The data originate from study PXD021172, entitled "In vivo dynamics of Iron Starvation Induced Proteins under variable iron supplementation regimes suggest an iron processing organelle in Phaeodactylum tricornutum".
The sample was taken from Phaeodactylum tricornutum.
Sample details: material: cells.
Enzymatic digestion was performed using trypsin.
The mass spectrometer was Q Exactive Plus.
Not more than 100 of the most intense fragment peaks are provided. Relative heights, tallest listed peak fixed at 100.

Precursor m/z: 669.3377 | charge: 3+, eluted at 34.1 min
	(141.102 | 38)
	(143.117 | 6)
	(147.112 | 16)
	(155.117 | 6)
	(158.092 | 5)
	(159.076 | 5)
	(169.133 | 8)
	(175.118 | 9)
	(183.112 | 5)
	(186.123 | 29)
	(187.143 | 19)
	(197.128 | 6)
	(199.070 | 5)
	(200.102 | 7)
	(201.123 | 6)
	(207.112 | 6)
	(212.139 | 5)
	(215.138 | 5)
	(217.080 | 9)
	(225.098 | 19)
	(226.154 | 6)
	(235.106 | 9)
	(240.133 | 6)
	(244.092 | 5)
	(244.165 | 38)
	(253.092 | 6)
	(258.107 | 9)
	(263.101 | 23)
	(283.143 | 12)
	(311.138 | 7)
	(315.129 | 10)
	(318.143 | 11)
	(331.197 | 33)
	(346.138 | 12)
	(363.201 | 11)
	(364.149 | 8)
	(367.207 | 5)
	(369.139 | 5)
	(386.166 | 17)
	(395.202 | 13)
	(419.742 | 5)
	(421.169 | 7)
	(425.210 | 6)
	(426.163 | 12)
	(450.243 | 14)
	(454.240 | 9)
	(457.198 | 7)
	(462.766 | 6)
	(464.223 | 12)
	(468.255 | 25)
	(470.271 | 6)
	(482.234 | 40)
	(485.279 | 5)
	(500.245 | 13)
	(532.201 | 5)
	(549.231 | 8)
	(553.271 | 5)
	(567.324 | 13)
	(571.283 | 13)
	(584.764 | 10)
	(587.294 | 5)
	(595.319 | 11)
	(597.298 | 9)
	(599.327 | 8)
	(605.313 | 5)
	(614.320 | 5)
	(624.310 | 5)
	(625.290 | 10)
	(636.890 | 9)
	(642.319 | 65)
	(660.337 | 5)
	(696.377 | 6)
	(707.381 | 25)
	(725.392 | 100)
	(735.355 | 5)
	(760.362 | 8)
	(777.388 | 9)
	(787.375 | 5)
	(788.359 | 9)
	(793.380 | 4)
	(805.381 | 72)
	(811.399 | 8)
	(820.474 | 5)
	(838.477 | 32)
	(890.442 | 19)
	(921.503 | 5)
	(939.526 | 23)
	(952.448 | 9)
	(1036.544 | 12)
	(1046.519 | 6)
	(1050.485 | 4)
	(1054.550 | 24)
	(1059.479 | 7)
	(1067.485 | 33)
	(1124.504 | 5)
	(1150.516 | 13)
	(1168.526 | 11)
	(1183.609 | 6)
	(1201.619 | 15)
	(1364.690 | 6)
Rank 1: (+57.02)-KAQDAAYFDTLGTVHSPK (confidence 85%); alternatively K(+57.02)AQDAAYFDTLGTVHSPK (confidence 5%)
The doubt is over which residue is modified.
Mods: carbamidomethylation on the N-terminus
Chemical formula: C89H136N24O29
Theoretical neutral mass: 2004.9905 Da
Precursor error: +0.4 ppm
Backbone bonds with an ion: 15 of 17
Precursor neutral mass: 2004.991 Da
Annotated peaks (top candidate):
- y1, 147.11
- y2, 244.17
- y3, 331.20
- y4, 468.26
- y5, 567.32
- y7, 725.39
- y7(2+), 363.20
- y8, 838.48
- y8(2+), 419.74
- y9, 939.53
- y10, 1054.55
- y11, 1201.62
- y12, 1364.69
- y15(2+), 811.40
- b1, 186.12
- b4, 500.25
- b5, 571.28
- b6, 642.32
- b7, 805.38
- b8, 952.45
- b9, 1067.49
- b10, 1168.53
- b10(2+), 584.76
- y2-18, 226.15
- y4-18, 450.24
- y7-18, 707.38
- y8-18, 820.47
- y10-18, 1036.54
- y11-18, 1183.61
- b2-17, 240.13
- b3-18, 367.21
- b4-18, 482.23
- b5-18, 553.27
- b6-18, 624.31
- b6-17, 625.29
- b7-18, 787.38
- b7-17, 788.36
- b10-18, 1150.52
- a6, 614.32
- a7, 777.39
- int GT, 159.08
- int TV-18, 183.11
- int TL-28, 187.14
- int TL-18, 197.13
- int DT-18, 199.07
- int AQ, 200.10
- int TV, 201.12
- int AY-28, 207.11
- int TL, 215.14
- int DT, 217.08
- int HS, 225.10
- int AY, 235.11
- int QD, 244.09
- int DAA, 258.11
- int FD, 263.10
- int YF-28, 283.14
- int YF, 311.14
- int AQD, 315.13
- int FDT-18, 346.14
- int FDT, 364.15
- int AQDA, 386.17
- int GTVH, 395.20
- int DAAY, 421.17
- int TVHS, 425.21
- int YFD, 426.16